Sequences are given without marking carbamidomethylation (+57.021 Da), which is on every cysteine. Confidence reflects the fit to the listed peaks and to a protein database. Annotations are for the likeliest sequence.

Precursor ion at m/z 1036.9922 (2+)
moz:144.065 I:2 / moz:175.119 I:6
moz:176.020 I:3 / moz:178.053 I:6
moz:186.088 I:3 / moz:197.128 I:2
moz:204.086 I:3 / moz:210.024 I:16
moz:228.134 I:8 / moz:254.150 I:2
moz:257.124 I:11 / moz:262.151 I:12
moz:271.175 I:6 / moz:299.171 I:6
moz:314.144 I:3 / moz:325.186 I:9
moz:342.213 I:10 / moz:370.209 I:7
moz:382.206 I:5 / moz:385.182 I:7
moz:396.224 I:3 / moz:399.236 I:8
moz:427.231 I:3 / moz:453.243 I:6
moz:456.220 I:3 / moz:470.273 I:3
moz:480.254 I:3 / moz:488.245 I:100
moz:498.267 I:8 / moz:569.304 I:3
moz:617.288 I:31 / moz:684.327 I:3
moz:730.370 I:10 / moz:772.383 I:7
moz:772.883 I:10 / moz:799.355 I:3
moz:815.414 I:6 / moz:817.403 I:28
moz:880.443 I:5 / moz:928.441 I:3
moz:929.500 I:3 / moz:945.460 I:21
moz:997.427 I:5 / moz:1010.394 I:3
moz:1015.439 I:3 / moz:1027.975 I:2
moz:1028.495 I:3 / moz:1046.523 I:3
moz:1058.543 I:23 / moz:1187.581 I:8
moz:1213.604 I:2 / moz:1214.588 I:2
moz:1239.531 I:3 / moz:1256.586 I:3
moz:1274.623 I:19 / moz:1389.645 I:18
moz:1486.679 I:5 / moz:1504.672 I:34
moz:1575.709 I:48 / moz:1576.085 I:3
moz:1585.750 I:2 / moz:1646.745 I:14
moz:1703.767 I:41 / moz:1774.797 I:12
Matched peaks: y1 +R (175.119), y2 +S (262.151), y4 +PE (488.245), y5 +E (617.288), y6 +L (730.370), y7 +S (817.403), y8 +Q (945.460), y9 +L (1058.543), y10 +E (1187.581), y11 +S (1274.623), y12 +D (1389.645), y13 +D (1504.672), y14 +A (1575.709), y15 +A (1646.745), y16 +G (1703.767), y17 +A (1774.797), b3 +LGG (228.134), b4 +A (299.171), b5 +A (370.209), b6 +G (427.231), b7 +A (498.267), b8 +A (569.304), b9 +D (684.327), b10 +D (799.355), b12 +SE (1015.439), y8-NH3 (928.441), b7-H2O (480.254), b12-H2O (997.427), a4 (271.175), a5 (342.213), a6 (399.236), a7 (470.273), prec-H2O(2+) (1027.975), int GGA (186.088), int GGAA (257.124)
Assignment: LGGAAGAADDSELQSLEPESR 99%
Modifications: none; Formula: C84H137N25O36; Error: +1.9 ppm; Bonds covered: 17 of 20; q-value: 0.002; Observed mass: 2071.970 Da; Order not shown by the fragments: L1-G3, P18-E19

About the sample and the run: Source organism: Drosophila melanogaster. Sample details: material: whole larvae lysate; extract: anti-Myc immunoprecipitation. Protease used: trypsin. The measurements were made on Q Exactive.